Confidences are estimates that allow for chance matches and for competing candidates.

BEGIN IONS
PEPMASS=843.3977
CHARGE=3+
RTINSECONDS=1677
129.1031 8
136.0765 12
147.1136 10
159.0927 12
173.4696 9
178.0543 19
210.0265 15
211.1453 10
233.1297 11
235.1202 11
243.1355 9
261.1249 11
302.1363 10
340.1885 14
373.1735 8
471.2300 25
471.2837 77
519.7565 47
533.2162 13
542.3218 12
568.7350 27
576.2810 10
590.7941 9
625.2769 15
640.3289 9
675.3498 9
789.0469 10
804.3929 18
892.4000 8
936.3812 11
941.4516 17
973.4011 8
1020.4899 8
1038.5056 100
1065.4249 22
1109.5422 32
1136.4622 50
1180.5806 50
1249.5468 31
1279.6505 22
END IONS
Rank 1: YPTQEEGMEALVAAPHEVENWK (90%); alternatively PYTQEEGMEALVAAPHEVENWK (5%)
Calculated monoisotopic mass: 2527.1689 Da
Matched intensity: 69%
Bonds covered: 14 of 21
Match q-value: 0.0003
Protein match: Type II secretion system core protein G (gspG, Q1Q643)
Location: 72-93
Taxon: Kuenenia stuttgartiensis
Precursor neutral mass: 2527.171 Da
Order not shown by the fragments: T3-M8, E19-W21
Interpreted peaks, assuming the first:
mz,ion
129.1031,y1-H2O+
136.0765,immonium Y
147.1136,y1+
159.0927,immonium W
233.1297,a2+
235.1202,internal-PH
261.1249,b2+
471.2300,y7++
519.7565,y8++
576.2810,y4+
590.7941,y10++
640.3289,y11++
675.3498,y5+
789.0469,y21+++
804.3929,y6+
936.3812,b8+
941.4516,y7+
1020.4899,y8-H2O+
1038.5056,y8+
1065.4249,b9+
1109.5422,y9+
1136.4622,b10+
1180.5806,y10+
1249.5468,b11+
1279.6505,y11+

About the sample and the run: Taxonomy: Candidatus Kuenenia stuttgartensis. Recorded for this sample: run type: fraction series; strain: CSTR1; material: cell extract; extract: size exclusion fraction F3 (0.5 mL); fraction: F3. Proteolysis was carried out with trypsin. The mass spectrometer used was Orbitrap Fusion, with HCD as the fragmentation method.